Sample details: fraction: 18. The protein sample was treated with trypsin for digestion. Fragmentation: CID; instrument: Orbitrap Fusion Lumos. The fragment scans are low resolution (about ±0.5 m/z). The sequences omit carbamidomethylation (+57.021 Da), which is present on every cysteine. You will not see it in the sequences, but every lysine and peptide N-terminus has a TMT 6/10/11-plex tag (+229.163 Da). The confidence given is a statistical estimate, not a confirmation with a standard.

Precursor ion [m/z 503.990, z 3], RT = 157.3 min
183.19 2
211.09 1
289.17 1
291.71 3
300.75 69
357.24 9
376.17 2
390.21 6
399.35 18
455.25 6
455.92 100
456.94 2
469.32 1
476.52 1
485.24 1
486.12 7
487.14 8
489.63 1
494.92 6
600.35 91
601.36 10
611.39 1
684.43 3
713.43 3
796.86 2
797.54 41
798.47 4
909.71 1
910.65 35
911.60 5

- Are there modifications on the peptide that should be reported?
  No modifications to list.

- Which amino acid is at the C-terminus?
  Residue: arginine (R).

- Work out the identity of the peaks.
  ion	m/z
y2 +NR	289.17
y3 +T	390.21
y5 +PL	600.35
y5^2	300.75
y6 +I	713.43
y6^2	357.24
b4	684.43
b5 +L	797.54
b5^2	399.35
b6 +I	910.65
b6^2	455.92
y5-18^2	291.71
y5 13C	601.36
b5 13C	798.47
b6 13C	911.60

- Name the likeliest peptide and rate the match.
  ILDLLIPLTNR
Est. probability: 99%

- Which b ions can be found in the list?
  b4, b5 and b6.

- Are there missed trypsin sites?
  No.

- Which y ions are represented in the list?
  y2, y3, y5 and y6.

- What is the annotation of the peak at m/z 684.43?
  That peak, m/z 684.43, is b4: the first 4 residues (ILDL), charge 1+.